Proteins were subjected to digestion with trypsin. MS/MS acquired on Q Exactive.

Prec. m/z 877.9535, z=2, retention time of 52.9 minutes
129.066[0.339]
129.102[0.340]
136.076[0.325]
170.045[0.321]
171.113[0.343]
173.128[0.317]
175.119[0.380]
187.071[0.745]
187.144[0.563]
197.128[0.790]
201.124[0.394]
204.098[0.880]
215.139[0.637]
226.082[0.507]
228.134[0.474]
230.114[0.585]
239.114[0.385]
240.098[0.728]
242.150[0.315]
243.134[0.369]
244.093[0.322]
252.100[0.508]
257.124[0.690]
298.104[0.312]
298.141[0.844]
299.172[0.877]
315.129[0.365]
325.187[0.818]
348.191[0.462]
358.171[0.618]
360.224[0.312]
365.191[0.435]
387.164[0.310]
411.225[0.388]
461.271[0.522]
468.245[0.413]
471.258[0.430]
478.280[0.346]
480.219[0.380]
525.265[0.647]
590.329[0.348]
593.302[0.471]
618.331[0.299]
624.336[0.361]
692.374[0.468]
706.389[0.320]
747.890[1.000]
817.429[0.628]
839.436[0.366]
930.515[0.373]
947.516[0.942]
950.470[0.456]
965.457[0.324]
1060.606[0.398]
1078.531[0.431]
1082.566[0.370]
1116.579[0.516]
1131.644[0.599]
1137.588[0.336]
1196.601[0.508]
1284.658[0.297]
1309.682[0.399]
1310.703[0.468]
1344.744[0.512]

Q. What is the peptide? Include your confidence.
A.
#1 LTQQFVDLHNLLENA	99%

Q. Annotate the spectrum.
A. 187.071 = y2-NH3 | 187.144 = a2 | 197.128 = b2-H2O | 204.098 = y2 | 215.139 = b2 | 315.129 = y3-H2O | 325.187 = b3-H2O | 358.171 = int(TQQ) | 365.191 = int(LHN) | 471.258 = b4 | 478.280 = int(LHNL) | 480.219 = int(DLHN) | 590.329 = a5 | 618.331 = b5 | 1082.566 = b9 | 1137.588 = y10 | 1196.601 = b10 | 1284.658 = y11 | 1309.682 = b11